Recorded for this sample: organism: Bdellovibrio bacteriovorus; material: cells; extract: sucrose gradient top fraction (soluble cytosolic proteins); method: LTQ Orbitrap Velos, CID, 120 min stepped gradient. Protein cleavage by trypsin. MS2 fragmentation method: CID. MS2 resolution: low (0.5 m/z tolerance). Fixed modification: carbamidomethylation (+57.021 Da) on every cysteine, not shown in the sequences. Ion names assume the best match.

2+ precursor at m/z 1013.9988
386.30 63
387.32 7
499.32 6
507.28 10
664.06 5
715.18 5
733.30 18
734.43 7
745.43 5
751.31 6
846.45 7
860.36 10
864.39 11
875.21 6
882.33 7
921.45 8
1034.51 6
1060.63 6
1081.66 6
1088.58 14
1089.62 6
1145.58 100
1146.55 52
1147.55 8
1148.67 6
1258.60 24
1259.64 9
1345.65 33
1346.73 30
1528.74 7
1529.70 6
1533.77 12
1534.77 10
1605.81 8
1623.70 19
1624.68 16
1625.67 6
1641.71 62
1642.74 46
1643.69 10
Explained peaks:
386.30 → y4
499.32 → y5 +I
745.43 → y7 +M[+15.9949]V
860.36 → y8 +D
1088.58 → y10 +ID
1145.58 → y11 +G
1258.60 → y12 +I
1345.65 → y13 +S
1533.77 → y15 +GM
882.33 → b9
1528.74 → b15
1641.71 → b16 +I
751.31 → b8-18
864.39 → b9-18
921.45 → b10-18
1034.51 → b11-18
1623.70 → b16-18
387.32 → y4 13C
1089.62 → y10 13C
1146.55 → y11 13C
1259.64 → y12 13C
1346.73 → y13 13C
1529.70 → b15 13C
1534.77 → y15 13C
1624.68 → b16-18 13C
1642.74 → b16 13C
Putative peptide: YSTAAGMSIGIDDM[+15.9949]VIPAAK
Estimated confidence: 0.90
Other contenders: none
Formula: C87H143N21O30S2; Calculated mass: 2025.9751 Da; Backbone bonds with an ion: 9 of 19; Observed mass: 2025.983 Da; Order not shown by the fragments: Y1-A5, G6-M7, I11-D12, M14-V15, P17-K20